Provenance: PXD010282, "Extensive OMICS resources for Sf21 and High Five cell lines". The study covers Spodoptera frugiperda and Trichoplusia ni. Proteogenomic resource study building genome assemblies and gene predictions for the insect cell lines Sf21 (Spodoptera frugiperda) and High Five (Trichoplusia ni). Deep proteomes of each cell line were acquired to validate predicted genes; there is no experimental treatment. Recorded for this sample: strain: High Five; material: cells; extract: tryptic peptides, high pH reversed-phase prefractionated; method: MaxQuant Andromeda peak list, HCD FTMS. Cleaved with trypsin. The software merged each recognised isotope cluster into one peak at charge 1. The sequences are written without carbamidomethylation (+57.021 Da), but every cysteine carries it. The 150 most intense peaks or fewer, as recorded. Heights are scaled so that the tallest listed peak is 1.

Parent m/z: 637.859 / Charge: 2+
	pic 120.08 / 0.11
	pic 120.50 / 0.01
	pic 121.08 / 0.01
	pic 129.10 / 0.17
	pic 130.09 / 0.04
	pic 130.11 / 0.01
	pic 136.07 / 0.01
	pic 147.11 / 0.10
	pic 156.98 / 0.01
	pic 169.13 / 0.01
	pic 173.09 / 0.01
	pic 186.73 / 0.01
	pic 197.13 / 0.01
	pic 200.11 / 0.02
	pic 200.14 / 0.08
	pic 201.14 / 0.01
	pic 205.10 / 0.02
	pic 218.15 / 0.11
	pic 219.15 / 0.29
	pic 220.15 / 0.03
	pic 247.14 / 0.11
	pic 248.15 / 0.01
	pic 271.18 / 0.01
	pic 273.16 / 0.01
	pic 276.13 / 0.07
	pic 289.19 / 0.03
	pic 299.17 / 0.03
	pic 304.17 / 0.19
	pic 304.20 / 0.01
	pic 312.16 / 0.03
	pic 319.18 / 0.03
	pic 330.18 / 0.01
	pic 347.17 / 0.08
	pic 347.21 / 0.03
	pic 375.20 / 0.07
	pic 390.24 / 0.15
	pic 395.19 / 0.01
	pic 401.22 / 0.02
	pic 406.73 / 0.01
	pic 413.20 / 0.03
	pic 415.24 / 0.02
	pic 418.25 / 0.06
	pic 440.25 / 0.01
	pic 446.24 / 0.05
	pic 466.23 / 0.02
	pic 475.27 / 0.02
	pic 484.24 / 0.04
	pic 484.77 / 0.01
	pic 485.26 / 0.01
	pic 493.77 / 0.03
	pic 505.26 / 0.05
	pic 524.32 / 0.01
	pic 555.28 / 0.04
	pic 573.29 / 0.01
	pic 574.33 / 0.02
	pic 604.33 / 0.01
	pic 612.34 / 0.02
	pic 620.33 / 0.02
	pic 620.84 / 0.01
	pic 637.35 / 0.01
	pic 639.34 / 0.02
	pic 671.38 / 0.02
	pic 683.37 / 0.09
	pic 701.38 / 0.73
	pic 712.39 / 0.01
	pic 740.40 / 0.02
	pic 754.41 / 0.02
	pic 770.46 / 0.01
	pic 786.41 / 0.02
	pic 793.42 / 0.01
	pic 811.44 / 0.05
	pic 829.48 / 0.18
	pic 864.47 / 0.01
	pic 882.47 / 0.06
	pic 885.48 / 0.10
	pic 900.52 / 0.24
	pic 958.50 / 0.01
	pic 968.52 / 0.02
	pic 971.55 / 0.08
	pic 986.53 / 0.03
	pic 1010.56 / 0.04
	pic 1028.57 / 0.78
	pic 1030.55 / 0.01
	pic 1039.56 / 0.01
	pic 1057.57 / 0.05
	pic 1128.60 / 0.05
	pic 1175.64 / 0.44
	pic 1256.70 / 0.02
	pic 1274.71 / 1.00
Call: VFGAAKPVDTAAK
Chance of being right: 99%
Modifications: none
Calculated mass: 1273.7030 Da
Bonds covered: 12 of 12
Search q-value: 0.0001
Annotated peaks: 120.08: imm(F), 121.08: imm(F) isotope, 129.10: y1-H2O, 130.09: y1-NH3, 130.11: y1-H2O isotope, 147.11: y1, 169.13: internal PV-CO, 173.09: internal TA, 197.13: internal PV, 200.11: internal GAA, 200.14: y2-H2O, 201.14: y2-H2O isotope, 205.10: internal FG, 218.15: y2, 219.15: a2, 220.15: a2 isotope, 247.14: b2, 248.15: b2 isotope, 271.18: y3-H2O, 276.13: internal FGA, 289.19: y3, 304.17: b3, 312.16: internal PVD, 347.17: internal FGAA, 347.21: a4, 375.20: b4, 390.24: y4, 406.73: y8-NH3++, 413.20: internal PVDT, 415.24: y8++, 418.25: a5, 440.25: internal KPVD, 446.24: b5, 484.24: internal PVDTA, 484.77: b10-H2O++, 485.26: b10-NH3++, 493.77: b10++, 505.26: y5, 555.28: internal PVDTAA, 574.33: b6, 604.33: y6, 671.38: b7, 683.37: y7-H2O, 701.38: y7, 770.46: b8, 829.48: y8, 885.48: b9, 900.52: y9, 968.52: b10-H2O, 971.55: y10, 986.53: b10, 1010.56: y11-H2O, 1028.57: y11, 1039.56: b11-H2O, 1057.57: b11, 1128.60: b12, 1175.64: y12, 1274.71: precursor